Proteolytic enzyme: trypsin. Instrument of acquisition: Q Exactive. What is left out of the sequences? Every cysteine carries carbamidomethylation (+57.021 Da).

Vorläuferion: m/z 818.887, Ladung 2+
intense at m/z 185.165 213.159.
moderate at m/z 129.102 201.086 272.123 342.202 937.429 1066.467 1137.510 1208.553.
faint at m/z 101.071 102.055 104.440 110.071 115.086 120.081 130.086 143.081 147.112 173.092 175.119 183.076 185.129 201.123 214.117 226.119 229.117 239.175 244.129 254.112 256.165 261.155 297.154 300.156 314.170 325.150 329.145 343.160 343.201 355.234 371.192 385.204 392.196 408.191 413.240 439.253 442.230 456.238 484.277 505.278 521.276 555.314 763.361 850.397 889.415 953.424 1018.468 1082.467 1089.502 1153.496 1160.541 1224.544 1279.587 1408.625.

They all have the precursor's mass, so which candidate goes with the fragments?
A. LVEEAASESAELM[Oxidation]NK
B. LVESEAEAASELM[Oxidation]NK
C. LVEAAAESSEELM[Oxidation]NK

C, that is, LVEAAAESSEELM[Oxidation]NK. Matched b and y ions stand at 7 for A, 7 for B and 13 for C.

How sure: high
Fragment ions:
m/z 185.165: a(2)
m/z 213.159: b(2)
m/z 342.202: b(3)
m/z 201.086: EA internal
m/z 129.102: y(1)-H2O
m/z 272.123: EAA internal
m/z 261.155: y(2)
m/z 300.156: VEA internal
m/z 413.240: b(4)
m/z 953.424: y(8)
m/z 408.191: y(3)
m/z 1153.496: y(10)
m/z 229.117: VE internal
m/z 143.081: AA internal
m/z 254.112: EAA-H2O internal
m/z 173.092: EA-CO internal
m/z 343.160: EAAA internal
m/z 102.055: immonium E
m/z 371.192: VEAA internal
m/z 1224.544: y(11)
m/z 147.112: y(1)
m/z 1082.467: y(9)
m/z 484.277: b(5)
m/z 521.276: y(4)
m/z 201.123: VE-CO internal
m/z 244.129: y(2)-NH3
m/z 1018.468: y(9)-CH4SO
m/z 183.076: EA-H2O internal
m/z 1160.541: y(11)-CH4SO
m/z 1089.502: y(10)-CH4SO
m/z 115.086: AA-CO internal
m/z 555.314: b(6)
m/z 130.086: y(1)-NH3
m/z 214.117: AAA internal